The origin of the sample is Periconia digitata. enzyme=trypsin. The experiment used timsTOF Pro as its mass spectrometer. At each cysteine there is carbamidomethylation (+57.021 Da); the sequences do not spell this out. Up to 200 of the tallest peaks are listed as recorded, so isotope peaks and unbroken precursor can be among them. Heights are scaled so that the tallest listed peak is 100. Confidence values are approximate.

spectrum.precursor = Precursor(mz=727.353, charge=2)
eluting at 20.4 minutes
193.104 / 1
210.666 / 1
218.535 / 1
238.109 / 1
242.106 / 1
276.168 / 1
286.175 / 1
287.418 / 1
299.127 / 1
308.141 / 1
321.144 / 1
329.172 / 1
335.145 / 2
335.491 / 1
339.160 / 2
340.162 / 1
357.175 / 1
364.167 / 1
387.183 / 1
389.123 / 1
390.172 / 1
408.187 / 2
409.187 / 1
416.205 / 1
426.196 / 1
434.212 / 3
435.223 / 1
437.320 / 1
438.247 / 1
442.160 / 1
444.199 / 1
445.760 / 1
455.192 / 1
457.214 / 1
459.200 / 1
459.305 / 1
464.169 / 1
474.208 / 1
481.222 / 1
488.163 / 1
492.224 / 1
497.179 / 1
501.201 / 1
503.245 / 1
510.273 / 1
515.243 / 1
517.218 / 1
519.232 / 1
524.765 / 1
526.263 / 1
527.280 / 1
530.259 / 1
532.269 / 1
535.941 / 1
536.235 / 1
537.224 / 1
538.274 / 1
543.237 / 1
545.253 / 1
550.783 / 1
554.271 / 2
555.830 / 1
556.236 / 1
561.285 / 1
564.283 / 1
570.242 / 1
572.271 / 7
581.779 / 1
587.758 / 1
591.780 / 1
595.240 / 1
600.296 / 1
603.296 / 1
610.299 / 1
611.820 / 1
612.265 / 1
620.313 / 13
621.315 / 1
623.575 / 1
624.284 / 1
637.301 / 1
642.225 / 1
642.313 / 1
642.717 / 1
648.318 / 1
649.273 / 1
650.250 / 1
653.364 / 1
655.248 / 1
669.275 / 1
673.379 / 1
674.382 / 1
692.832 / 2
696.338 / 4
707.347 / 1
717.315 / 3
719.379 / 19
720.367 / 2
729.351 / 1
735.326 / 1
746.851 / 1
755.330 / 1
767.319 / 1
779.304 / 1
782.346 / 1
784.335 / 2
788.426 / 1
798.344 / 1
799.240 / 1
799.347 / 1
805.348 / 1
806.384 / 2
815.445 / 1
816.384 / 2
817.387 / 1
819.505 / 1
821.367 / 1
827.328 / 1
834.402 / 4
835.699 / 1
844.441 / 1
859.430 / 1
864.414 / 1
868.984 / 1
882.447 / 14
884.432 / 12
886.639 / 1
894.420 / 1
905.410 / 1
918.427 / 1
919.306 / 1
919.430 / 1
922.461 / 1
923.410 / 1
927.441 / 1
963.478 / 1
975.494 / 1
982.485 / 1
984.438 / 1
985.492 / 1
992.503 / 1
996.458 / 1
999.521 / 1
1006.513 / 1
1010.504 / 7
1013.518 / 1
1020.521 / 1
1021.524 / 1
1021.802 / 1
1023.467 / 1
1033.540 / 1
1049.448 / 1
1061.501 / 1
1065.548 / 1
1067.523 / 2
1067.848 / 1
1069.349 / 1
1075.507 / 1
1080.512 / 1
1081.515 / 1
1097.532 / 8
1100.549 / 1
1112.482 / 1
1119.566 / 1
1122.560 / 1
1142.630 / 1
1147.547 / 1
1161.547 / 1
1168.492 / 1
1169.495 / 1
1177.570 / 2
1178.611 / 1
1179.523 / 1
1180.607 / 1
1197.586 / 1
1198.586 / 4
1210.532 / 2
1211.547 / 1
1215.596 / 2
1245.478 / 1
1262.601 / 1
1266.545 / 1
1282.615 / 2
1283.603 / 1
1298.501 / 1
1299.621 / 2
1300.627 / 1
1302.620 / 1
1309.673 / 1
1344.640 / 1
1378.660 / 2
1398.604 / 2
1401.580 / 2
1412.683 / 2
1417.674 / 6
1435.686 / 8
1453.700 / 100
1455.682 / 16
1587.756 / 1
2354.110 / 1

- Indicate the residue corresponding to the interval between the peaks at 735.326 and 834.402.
  Measured gap 99.076 versus residue mass 99.068: a match to valine (V).

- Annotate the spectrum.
  286.175 → internal VSV
335.145 → y2
339.160 → b4-H2O
340.162 → b4-H2O M+1
357.175 → b4
387.183 → internal PTTS
416.205 → y3-H2O
426.196 → b5-H2O
434.212 → y3
444.199 → b5
515.243 → internal PTTSQ
572.271 → b6
603.296 → y5-NH3
620.313 → y5
621.315 → y5 M+1
717.315 → b7-H2O
719.379 → y6
735.326 → b7
816.384 → b8-H2O
817.387 → b8-H2O M+1
834.402 → b8
882.447 → y7
992.503 → y8-H2O
1010.504 → y8
1080.512 → y9-NH3
1081.515 → y9-NH3 M+1
1097.532 → y9
1119.566 → b11
1198.586 → y10
1282.615 → y11-NH3
1299.621 → y11
1300.627 → y11 M+1
1378.660 → y12-H2O
1453.700 → prec

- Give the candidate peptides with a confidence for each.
  GPTTSQYVSVVCR (firm)

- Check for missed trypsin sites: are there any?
  No missed sites.

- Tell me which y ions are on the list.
  y2, y3, y5, y6, y7, y8, y9, y10 and y11.